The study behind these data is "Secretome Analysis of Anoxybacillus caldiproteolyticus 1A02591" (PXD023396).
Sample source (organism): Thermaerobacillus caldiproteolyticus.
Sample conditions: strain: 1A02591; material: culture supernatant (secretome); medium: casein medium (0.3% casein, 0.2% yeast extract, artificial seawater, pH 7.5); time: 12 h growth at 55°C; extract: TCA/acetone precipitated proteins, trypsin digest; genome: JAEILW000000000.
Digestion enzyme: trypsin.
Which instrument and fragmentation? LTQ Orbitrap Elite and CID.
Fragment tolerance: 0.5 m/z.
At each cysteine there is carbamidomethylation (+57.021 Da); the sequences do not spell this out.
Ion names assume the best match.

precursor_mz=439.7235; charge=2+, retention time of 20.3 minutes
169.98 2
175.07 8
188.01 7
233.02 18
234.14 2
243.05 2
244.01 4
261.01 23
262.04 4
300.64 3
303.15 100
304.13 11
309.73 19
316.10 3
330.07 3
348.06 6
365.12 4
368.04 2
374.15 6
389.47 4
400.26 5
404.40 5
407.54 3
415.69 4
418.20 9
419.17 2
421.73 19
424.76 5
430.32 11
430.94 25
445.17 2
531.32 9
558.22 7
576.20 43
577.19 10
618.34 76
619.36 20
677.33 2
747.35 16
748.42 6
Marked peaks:
y2	303.15
y5	618.34
b5	576.20
precursor-H2O 2+	430.94
b2	261.01
y5 13C	619.36
y5 2+	309.73
a2	233.02
y6	747.35
b5 13C	577.19
y4	531.32
y3	418.20
y1	175.07
b5-H2O	558.22
b3	348.06
y6 2+	374.15
y6 13C	748.42
y3-H2O	400.26
b2-NH3	244.01
b3-H2O	330.07
b2-H2O	243.05
y3 13C	419.17
Best hit: MESLDKR
Est. probability: 99%
Lower-ranked matches: -
Modifications: none | Elemental formula: C35H63N11O13S | Monoisotopic mass: 877.4328 Da | Bond coverage: 6 of 6 | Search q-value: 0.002 | Order taken from the database: none